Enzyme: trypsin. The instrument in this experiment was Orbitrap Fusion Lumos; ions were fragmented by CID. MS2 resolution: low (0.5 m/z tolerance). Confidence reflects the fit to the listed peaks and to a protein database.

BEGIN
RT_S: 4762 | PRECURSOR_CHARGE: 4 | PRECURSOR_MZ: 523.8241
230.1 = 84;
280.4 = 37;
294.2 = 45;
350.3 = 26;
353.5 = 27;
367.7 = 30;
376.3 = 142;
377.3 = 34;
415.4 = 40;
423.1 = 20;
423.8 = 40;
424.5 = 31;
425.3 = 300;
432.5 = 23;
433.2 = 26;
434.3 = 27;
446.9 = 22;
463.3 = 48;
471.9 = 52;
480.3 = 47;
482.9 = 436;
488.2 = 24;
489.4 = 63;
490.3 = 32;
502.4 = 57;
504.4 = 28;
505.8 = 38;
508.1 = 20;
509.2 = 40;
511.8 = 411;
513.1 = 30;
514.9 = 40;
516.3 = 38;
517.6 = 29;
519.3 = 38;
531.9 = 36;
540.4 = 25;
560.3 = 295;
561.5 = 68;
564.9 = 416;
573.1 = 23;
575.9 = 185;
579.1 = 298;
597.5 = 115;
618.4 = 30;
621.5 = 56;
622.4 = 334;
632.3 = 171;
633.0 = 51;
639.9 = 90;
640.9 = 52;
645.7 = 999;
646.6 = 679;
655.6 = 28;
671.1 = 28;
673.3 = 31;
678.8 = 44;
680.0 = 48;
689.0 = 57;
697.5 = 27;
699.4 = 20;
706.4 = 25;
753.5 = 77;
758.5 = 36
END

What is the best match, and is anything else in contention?
[TMT6plex]-K[TMT6plex]FDDSVILRPSK[TMT6plex]
Conf.: 0.99
Other possibilities: none

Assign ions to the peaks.
376.3 y1
560.3 y3
564.9 y8(2+)
622.4 y9(2+)
425.3 b3(2+)
482.9 b4(2+)
575.9 b6(2+)
632.3 b7(2+)
511.8 b9(3+)
377.3 y1 isotope

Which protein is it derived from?
Tyrosine-protein phosphatase non-receptor type 22 (PTPN22, Q9Y2R2), residues 664 to 675.

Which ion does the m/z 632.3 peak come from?
At m/z 632.3 the ion is b7(2+), which denotes the first 7 residues (KFDDSVI), charge 2+.

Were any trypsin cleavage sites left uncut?
The count is 1, after K1.